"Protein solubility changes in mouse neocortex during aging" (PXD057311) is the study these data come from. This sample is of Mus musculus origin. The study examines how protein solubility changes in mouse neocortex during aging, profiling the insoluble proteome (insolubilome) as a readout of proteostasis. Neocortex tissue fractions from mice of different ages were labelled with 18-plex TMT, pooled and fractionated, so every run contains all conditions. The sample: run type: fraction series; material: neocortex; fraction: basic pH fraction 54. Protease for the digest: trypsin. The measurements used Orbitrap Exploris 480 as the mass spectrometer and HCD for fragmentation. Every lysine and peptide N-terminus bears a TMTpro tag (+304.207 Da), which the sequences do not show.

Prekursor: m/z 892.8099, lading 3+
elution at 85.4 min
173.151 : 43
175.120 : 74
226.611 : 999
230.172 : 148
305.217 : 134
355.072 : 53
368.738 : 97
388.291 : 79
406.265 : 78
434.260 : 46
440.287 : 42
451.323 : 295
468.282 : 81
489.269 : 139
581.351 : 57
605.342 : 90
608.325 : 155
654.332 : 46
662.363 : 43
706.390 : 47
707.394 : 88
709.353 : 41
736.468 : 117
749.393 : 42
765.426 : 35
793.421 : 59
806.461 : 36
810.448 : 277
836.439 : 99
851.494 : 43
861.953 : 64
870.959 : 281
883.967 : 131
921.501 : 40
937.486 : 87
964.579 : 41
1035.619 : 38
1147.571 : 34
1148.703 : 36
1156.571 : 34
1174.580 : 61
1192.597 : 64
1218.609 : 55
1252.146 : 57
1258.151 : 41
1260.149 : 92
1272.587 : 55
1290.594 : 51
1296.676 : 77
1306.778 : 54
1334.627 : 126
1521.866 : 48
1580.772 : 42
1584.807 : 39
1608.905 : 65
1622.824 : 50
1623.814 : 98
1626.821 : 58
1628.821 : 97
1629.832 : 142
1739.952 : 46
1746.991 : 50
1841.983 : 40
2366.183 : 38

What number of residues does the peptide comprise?
19 residues long.

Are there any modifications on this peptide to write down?
No, nothing to report.

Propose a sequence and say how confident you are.
TSDVETMSSQSALALDERK, 0.99

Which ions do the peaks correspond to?
305.22 [intact tag] | 368.74 [y(3)²⁺] | 406.27 [b(1)] | 451.32 [y(1)] | 608.33 [b(3)] | 707.39 [b(4)] | 736.47 [y(3)] | 836.44 [b(5)] | 851.49 [y(4)] | 861.95 [y(13)-NH3²⁺] | 937.49 [b(6)] | 964.58 [y(5)] | 1035.62 [y(6)] | 1148.70 [y(7)] | 1306.78 [y(9)] | 1521.87 [y(11)] | 1608.91 [y(12)] | 1739.95 [y(13)]

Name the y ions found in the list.
y1, y3, y4, y5, y6, y7, y9, y11, y12 and y13.

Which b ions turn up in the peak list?
b1, b3, b4, b5 and b6.